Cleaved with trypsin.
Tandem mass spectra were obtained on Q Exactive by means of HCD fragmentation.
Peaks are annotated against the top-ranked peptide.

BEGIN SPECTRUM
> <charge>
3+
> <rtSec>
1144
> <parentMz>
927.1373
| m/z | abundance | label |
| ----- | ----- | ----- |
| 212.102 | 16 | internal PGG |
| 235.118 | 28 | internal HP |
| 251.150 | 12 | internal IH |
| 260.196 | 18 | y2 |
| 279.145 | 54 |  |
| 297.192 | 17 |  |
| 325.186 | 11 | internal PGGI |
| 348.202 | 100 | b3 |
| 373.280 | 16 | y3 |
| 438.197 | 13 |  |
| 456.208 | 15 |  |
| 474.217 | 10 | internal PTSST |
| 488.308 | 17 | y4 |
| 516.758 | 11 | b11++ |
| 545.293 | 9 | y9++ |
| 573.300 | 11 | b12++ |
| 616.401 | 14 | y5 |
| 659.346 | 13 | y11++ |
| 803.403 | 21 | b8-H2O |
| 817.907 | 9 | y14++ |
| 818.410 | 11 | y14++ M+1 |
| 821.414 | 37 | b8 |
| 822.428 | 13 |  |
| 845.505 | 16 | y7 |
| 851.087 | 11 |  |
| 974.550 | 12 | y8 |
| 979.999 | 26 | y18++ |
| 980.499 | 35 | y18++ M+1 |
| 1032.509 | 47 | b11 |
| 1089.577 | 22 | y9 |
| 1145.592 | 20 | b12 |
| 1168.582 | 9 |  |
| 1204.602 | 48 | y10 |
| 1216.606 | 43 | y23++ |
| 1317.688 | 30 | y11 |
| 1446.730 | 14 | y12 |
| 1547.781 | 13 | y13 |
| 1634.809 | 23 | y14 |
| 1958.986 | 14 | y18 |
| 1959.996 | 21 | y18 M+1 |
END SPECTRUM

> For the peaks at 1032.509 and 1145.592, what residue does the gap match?
Delta = 113.083; match: leucine or isoleucine (L/I) (residue mass 113.084).

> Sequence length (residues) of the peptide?
Number of residues: 26.

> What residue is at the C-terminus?
Lysine (K).

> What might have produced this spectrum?
- PIHPTSSTPGGISTELDDETQKDLLK, almost certain

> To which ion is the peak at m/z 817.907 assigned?
The peak at m/z 817.907 comes from y14++, that is, the last 14 residues (STELDDETQKDLLK), charge 2+.

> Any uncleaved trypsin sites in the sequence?
Cleavage was missed after K22, for a total of 1.

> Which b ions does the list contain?
b3, b8, b11 and b12.

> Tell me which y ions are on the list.
y2, y3, y4, y5, y7, y8, y9, y10, y11, y12, y13, y14, y18 and y23.